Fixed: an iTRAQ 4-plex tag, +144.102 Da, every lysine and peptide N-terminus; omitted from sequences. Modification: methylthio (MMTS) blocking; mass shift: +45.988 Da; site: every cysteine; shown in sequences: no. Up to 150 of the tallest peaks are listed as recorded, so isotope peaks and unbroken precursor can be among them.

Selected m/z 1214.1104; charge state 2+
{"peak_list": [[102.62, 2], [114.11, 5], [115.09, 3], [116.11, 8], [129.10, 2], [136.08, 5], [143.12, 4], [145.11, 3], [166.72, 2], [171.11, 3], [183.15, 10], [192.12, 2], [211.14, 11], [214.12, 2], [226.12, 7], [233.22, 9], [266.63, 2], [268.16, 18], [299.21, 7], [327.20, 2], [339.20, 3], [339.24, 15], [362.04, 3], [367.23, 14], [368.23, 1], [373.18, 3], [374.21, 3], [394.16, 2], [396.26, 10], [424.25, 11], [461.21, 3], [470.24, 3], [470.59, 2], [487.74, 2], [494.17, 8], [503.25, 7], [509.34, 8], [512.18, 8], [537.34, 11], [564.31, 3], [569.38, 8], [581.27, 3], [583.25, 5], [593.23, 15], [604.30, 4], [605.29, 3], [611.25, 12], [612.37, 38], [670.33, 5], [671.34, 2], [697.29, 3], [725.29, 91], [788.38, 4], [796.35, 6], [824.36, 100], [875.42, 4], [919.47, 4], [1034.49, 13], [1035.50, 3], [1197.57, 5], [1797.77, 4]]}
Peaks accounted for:
612.37  y7
512.18  b3 +MCS
611.25  b4 +V
725.29  b5 +N
824.36  b6 +V
1034.49  b8 +PL
1197.57  b9 +Y
171.11  y2-18
327.20  y4-18
494.17  b3-18
593.23  b4-18
583.25  a4
697.29  a5
183.15  int PL-28
211.14  int PL
214.12  int VN
268.16  int PLG
367.23  int VPLG
374.21  int PLY
424.25  int NVPL
503.25  int PLYE
537.34  int PLGVGI
604.30  int PLYET
136.08  Y immonium
145.11  whole tag
114.11  reporter
116.11  reporter
368.23  int VPLG isotope
1035.50  b8 isotope
Best match: MCSVNVPLYETTTSVPLGVGIG [fairly high, 90%]
Mods: only the fixed ones | Elemental formula: C103[13C]3H175N24[15N]O33S3 | Monoisotopic mass: 2426.2017 Da | Precursor error: +1.9 ppm | Share of listed intensity explained: 75% | Bond coverage: 7 of 21 | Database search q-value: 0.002 | Measured neutral mass: 2426.206 Da | Peptide ends: one end was not made by the enzyme | Residues the ladder does not order: M1-S3, P7-L8, E10-V15, P16-G22

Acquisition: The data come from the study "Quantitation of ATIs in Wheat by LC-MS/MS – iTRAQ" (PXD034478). The study's record names Triticum aestivum and Triticum turgidum subsp. durum. Conditions of this sample: material: wholemeal flour (grain); extract: total extractable protein (50% 1-propanol, Tris-HCl, DTT), tryptic peptides; itraq mix: control cultivar (114, 116) and ATI-silenced line (115, 117). The proteins had been digested by trypsin. What were the spectra measured on? Q Exactive HF.